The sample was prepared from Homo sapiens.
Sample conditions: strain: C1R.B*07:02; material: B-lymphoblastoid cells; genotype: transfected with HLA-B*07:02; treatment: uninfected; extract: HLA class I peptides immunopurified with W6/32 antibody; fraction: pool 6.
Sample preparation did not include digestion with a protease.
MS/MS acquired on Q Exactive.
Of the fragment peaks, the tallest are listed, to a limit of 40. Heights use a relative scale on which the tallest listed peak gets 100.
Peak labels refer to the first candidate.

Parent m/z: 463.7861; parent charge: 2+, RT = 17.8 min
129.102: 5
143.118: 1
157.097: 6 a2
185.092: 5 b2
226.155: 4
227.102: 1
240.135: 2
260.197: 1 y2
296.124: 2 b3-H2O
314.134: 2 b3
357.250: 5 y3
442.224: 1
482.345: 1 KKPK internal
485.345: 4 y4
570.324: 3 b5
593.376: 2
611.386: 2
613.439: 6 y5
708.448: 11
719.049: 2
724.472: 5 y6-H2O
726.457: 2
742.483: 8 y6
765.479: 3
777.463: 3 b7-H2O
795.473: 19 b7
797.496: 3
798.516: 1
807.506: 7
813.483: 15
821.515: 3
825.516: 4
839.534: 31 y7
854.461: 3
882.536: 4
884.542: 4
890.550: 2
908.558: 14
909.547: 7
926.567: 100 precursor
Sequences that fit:
1. SPEKKPKI	firm
Modified residues: none; Formula: C42H75N11O12; Bond coverage: 7 of 7; Protein: Ribosomal L1 domain-containing protein 1 (RSL1D1, O76021); Measured neutral mass: 925.558 Da; Order not fixed by the main ion series: none